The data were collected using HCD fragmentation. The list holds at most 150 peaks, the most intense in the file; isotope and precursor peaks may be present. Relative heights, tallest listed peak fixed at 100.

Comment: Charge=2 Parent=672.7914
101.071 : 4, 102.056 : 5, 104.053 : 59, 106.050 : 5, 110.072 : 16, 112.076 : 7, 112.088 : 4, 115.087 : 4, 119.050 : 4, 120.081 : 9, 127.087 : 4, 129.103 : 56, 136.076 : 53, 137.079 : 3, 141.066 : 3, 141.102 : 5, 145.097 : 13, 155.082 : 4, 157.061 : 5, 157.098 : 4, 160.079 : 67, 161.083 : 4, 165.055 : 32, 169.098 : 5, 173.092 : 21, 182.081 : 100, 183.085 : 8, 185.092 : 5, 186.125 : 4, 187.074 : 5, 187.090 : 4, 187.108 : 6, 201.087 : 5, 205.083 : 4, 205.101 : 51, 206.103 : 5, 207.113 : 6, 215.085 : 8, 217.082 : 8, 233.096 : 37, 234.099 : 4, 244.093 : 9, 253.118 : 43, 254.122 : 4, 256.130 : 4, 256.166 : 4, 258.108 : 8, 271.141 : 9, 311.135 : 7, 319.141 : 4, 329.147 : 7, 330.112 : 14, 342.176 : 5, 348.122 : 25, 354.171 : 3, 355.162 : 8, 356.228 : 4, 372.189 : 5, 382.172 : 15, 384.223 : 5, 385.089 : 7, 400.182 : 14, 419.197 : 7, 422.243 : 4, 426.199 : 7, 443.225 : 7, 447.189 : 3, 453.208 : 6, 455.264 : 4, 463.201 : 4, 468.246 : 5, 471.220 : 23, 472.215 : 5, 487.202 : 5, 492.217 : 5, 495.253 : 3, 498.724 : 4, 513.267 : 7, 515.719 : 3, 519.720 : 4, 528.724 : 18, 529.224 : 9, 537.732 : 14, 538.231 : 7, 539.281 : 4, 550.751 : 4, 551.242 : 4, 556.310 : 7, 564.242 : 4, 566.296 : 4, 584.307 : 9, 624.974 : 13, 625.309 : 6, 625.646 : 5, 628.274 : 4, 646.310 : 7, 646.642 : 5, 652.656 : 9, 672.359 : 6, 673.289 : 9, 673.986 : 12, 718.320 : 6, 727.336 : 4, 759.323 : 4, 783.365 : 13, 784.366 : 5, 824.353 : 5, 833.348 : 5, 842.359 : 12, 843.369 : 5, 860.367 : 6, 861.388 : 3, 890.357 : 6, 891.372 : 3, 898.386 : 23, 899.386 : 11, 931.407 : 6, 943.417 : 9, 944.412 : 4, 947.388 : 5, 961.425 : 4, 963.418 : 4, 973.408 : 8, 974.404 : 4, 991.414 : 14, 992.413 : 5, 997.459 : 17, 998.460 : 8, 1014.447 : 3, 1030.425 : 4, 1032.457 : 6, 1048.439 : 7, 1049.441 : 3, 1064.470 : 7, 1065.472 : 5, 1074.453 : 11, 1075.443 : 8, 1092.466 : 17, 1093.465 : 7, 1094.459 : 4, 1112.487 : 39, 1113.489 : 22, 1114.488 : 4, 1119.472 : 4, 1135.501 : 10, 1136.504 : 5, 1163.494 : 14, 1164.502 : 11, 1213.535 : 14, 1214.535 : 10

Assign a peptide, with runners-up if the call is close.
MTDVDRN[Deamidated]GTTAY [0.99]

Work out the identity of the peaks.
104.053 = immonium M | 112.088 = immonium R-NH3 | 136.076 = immonium Y | 137.079 = immonium Y isotope | 145.097 = int(TA-CO) | 155.082 = int(TA-H2O) | 173.092 = int(TA) | 182.081 = y1+ | 183.085 = y1+ isotope | 205.101 = a2+ | 206.103 = a2+ isotope | 215.085 = b2-H2O+ | 217.082 = int(TD) | 233.096 = b2+ | 234.099 = b2+ isotope | 253.118 = y2+ | 254.122 = y2+ isotope | 330.112 = b3-H2O+ | 348.122 = b3+ | 419.197 = a4+ | 447.189 = b4+ | 487.202 = b9-H2O++ | 537.732 = b10-H2O++ | 538.231 = b10-H2O++ isotope | 718.320 = b6+ | 783.365 = y7+ | 784.366 = y7+ isotope | 833.348 = b7+ | 898.386 = y8+ | 899.386 = y8+ isotope | 963.418 = a9+ | 973.408 = b9-H2O+ | 974.404 = b9-H2O+ isotope | 991.414 = b9+ | 992.413 = b9+ isotope | 997.459 = y9+ | 998.460 = y9+ isotope | 1064.470 = a10+ | 1065.472 = a10+ isotope | 1074.453 = b10-H2O+ | 1075.443 = b10-NH3+ | 1092.466 = b10+ | 1093.465 = b10+ isotope | 1094.459 = b10+ 2nd isotope | 1112.487 = y10+ | 1113.489 = y10+ isotope | 1114.488 = y10+ 2nd isotope | 1135.501 = a11+ | 1136.504 = a11+ isotope | 1163.494 = b11+ | 1164.502 = b11+ isotope | 1213.535 = y11+ | 1214.535 = y11+ isotope

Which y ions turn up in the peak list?
y1, y2, y7, y8, y9, y10 and y11.

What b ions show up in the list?
b2, b3, b4, b6, b7, b9, b10 and b11.